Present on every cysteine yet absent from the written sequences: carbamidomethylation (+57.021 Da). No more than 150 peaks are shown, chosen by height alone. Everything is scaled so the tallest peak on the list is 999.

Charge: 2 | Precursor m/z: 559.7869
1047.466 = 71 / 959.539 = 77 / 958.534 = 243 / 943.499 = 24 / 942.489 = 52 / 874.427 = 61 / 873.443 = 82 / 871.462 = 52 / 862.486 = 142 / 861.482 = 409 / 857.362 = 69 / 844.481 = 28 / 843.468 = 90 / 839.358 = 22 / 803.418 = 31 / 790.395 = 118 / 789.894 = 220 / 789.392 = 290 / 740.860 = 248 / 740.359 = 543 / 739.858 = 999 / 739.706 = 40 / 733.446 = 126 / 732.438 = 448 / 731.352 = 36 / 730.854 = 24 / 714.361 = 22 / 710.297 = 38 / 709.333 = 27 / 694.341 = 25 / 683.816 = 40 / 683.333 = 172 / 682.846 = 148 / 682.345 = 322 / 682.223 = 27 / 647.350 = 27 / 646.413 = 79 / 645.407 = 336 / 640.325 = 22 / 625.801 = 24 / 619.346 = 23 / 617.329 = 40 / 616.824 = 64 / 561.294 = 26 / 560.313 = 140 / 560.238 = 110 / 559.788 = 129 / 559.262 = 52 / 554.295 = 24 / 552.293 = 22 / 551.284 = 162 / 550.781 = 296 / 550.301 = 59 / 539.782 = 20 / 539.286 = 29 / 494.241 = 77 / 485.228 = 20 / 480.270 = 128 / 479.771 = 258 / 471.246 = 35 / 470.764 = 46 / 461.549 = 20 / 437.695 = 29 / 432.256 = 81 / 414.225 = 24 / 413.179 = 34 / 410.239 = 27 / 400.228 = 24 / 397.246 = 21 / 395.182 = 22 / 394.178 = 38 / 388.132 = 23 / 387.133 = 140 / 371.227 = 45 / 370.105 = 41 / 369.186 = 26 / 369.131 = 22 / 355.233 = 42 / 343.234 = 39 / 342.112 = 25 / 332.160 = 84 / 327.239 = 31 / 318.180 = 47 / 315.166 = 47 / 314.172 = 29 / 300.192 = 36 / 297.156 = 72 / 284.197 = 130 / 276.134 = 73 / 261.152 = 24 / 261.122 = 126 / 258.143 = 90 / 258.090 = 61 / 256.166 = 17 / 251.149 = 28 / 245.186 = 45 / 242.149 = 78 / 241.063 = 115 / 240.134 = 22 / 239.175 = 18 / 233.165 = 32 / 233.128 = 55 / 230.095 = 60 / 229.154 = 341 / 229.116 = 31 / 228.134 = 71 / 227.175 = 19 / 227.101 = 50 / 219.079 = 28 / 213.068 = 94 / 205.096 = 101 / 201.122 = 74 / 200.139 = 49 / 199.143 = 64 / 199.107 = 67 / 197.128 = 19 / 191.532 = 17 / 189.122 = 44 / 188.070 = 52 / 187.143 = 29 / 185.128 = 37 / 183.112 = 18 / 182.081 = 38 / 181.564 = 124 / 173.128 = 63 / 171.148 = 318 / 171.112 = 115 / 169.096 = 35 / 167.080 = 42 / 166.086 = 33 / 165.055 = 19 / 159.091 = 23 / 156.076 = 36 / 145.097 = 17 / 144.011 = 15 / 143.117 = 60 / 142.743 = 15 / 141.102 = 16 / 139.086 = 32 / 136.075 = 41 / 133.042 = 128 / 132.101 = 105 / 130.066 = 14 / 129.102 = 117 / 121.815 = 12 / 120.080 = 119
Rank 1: CPESPRFLL
How sure: very strong
Competing matches: none
Modifications: only the fixed ones
Theoretical neutral mass: 1117.5590 Da
Explained intensity: 31%
Backbone bonds with an ion: 6 of 8
Stretches of unproven order: P5-F7
Assignments: 120.080 immonium F, 132.101 y1, 133.042 a1, 227.175 y2-H2O, 230.095 a2, 245.186 y2, 258.090 b2, 387.133 b3, 388.132 b3+i, 437.695 b7^2, 470.764 y8-H2O^2, 479.771 y8^2, 480.270 y8^2+i, 494.241 b8^2, 550.781 precursor-H2O^2, 551.284 precursor-H2O^2+i, 559.788 precursor^2, 645.407 y5, 646.413 y5+i, 710.297 b6-NH3, 732.438 y6, 733.446 y6+i, 843.468 y7-H2O, 857.362 b7-NH3, 861.482 y7, 862.486 y7+i, 958.534 y8, 959.539 y8+i

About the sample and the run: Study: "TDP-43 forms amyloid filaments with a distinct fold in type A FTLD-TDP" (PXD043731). Species of origin: Homo sapiens. Protein digestion was performed with chymotrypsin. MS/MS on Orbitrap Eclipse, fragmentation by HCD.